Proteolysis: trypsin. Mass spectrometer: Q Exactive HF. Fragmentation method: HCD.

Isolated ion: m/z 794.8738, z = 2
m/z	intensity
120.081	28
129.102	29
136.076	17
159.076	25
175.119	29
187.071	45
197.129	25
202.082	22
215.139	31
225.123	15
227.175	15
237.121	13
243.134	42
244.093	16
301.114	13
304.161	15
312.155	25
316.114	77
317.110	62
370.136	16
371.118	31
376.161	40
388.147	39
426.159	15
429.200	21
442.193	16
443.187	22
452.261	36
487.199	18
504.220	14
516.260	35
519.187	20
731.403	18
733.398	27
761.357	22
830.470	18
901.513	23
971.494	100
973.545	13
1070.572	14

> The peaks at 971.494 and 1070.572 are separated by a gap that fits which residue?
The distance between the peaks is 99.078, which fits the residue mass of valine (V), 99.068.

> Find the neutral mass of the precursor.
1587.733 Da, which is the difference m/z − 1.00728 multiplied by 2.

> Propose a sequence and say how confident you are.
#1 SNDAMVPISGIQHGY (0.99)

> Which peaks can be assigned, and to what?
136.076 -> imm Y, 202.082 -> b2+, 301.114 -> internal-NDA, 317.110 -> b3+, 370.136 -> b4-H2O+, 371.118 -> b4-NH3+, 376.161 -> y3+, 388.147 -> b4+, 504.220 -> y4+, 519.187 -> b5+, 761.357 -> y7+, 971.494 -> y9+, 1070.572 -> y10+

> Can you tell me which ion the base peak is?
The ion observed at m/z 971.494 is y9+. It represents the last 9 residues (PISGIQHGY), charge 1+.